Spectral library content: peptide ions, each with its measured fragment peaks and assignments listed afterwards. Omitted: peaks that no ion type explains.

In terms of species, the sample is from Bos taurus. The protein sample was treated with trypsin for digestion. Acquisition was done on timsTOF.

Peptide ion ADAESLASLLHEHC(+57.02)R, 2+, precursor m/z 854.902
335.151[19] (y2)
472.206[31] (y3)
474.179[17] (b5)
559.266[23] (a6)
561.766[35] (y9++)
569.255[23] (b6-H2O)
587.266[30] (b6)
601.248[47] (y4)
618.323[28] (y10++)
661.836[33] (y11++)
721.267[17] (y5-NH3)
727.321[21] (b8-H2O)
738.310[81] (y5)
761.871[32] (y13++)
762.373[39] (y13++ M+1)
840.413[12] (b9-H2O)
845.899[28] (precursor-H2O++)
851.392[62] (y6)
858.407[28] (b9)
964.467[26] (y7)
1051.507[80] (y8)
1108.544[22] (b11)
1122.540[80] (y9)
1217.621[19] (y10-H2O)
1237.615[43] (b12)
1708.800[999] (precursor)
P(correct): 0.99

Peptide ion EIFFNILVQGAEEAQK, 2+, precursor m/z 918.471
215.140[28] (a2)
458.189[29] (internal EEAQ)
509.271[43] (a4)
522.265[50] (internal IFFN)
537.267[68] (b4)
604.295[27] (y5)
634.275[54] (b5-NH3)
651.303[101] (b5)
732.343[293] (y7)
736.394[25] (a6)
746.374[130] (b6-H2O)
764.397[102] (b6)
788.899[44] (y14-NH3++)
797.410[27] (y14++)
860.407[189] (y8)
877.477[88] (b7)
959.482[84] (y9)
976.538[45] (b8)
1072.556[105] (y10)
1185.640[25] (y11)
1299.669[29] (y12)
1835.938[999] (precursor)
P(correct): 0.99